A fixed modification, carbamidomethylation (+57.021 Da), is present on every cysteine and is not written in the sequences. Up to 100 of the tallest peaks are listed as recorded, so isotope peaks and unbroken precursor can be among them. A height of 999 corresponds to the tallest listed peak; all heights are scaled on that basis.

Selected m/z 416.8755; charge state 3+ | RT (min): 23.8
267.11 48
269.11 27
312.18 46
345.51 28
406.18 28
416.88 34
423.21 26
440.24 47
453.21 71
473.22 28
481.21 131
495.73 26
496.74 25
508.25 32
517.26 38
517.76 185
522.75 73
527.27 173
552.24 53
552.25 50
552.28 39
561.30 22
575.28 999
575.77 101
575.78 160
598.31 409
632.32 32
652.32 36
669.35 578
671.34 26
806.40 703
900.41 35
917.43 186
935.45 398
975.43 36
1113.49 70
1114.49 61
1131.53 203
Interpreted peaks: y10^2+ (575.28), y7 (806.40), y6 (669.35), y5 (598.31), y8 (935.45), y10-H2O (1131.53), y8-H2O (917.43), y9^2+ (517.76), y4 (527.27), y10^2+ iso1 (575.78), internal DVEH (481.21), internal EH (267.11), y3 (440.24), y2 (312.18), y6-NH3 (652.32), y3-NH3 (423.21)
Sequence: VDVEHAASQHR
Est. probability: 99%
Formula: C51H81N19O18
Mass error: +3.2 ppm
Intensity explained: 82%
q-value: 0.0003
Neutral mass: 1247.605 Da
Order not fixed by the main ion series: H10-R11

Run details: Enzymatic digestion was performed using trypsin. For these measurements the instrument was timsTOF HT.